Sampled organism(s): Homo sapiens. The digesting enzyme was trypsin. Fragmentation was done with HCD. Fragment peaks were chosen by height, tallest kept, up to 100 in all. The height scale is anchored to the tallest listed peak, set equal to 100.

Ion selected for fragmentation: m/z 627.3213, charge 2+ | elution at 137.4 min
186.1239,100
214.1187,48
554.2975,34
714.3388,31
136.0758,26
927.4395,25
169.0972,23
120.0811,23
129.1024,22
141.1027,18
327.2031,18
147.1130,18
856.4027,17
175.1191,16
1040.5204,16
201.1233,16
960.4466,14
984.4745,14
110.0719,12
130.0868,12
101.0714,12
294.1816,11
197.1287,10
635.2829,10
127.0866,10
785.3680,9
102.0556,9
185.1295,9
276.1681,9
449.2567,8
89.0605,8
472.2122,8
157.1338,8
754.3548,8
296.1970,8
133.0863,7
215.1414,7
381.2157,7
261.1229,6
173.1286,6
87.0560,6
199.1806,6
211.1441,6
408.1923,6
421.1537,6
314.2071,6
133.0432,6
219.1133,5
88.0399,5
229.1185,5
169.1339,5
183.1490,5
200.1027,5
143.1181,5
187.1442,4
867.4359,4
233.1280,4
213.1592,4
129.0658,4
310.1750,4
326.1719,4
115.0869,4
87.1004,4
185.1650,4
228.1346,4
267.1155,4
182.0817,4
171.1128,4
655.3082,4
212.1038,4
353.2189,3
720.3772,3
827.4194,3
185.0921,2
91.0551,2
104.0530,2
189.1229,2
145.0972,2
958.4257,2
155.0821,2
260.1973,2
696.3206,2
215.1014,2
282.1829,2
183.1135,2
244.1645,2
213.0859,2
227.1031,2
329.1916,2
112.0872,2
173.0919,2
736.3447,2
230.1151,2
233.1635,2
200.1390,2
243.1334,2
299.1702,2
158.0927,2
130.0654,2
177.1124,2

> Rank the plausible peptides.
* NVLAAAC[Carbamidomethyl]PYFK (99%)

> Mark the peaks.
147.1130 y1, 294.1816 y2, 554.2975 y4, 785.3680 y6, 856.4027 y7, 927.4395 y8, 1040.5204 y9, 214.1187 b2, 327.2031 b3, 129.1024 y1-H2O, 130.0868 y1-NH3, 310.1750 b3-NH3, 381.2157 b4-NH3, 87.0560 a1, 186.1239 a2, 157.1338 LA-CO internal, 185.1295 LA internal, 185.1650 VL-CO internal, 213.1592 VL internal, 233.1280 PY-CO internal, 261.1229 PY internal, 408.1923 PYF internal, 421.1537 C[Carbamidomethyl]PY internal, 120.0811 imm. F, 133.0432 imm. C(cam), 136.0758 imm. Y

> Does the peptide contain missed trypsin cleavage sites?
Missed cleavages: none.

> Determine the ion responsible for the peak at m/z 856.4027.
m/z 856.4027 is y7: the last 7 residues (AACPYFK), charge 1+.